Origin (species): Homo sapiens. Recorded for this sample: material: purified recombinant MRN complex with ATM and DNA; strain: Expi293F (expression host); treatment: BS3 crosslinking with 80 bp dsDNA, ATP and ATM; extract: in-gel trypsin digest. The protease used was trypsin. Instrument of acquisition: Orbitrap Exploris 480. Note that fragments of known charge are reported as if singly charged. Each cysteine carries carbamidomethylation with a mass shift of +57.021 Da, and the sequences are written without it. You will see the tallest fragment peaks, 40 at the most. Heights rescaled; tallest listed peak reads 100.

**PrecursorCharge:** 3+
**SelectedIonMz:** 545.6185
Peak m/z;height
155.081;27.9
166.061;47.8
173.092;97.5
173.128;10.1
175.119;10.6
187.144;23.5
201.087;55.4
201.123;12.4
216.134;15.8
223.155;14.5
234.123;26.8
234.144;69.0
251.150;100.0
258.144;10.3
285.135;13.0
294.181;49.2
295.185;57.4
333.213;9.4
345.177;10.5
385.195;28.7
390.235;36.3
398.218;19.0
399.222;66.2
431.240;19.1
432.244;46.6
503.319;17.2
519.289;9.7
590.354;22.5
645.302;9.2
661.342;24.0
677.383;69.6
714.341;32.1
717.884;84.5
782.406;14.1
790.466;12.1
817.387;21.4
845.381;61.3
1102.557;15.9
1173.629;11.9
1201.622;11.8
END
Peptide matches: {"AEIDREMISSLGVSK": "99%"}
Modifications: none; Explained intensity: 53%; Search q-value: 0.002; Source protein: DNA repair protein RAD50 (RAD50, Q92878); Neutral mass: 1633.834 Da; Termini: one end was not made by the enzyme; Order not fixed by the main ion series: D4-E6, S14-K15
Fragment assignments: 173.092 is a2, 717.884 is y13 2+, 677.383 is y7, 234.144 is y2, 845.381 is b7, 201.087 is b2, 390.235 is y4, 714.341 is b6, 661.342 is y12 2+, 590.354 is y6, 817.387 is a7, 503.319 is y5, 216.134 is y2-H2O, 782.406 is y14 2+, 201.123 is IS internal, 790.466 is y8, 345.177 is SSLG internal, 258.144 is SLG internal, 173.128 is IS-CO internal, 333.213 is y3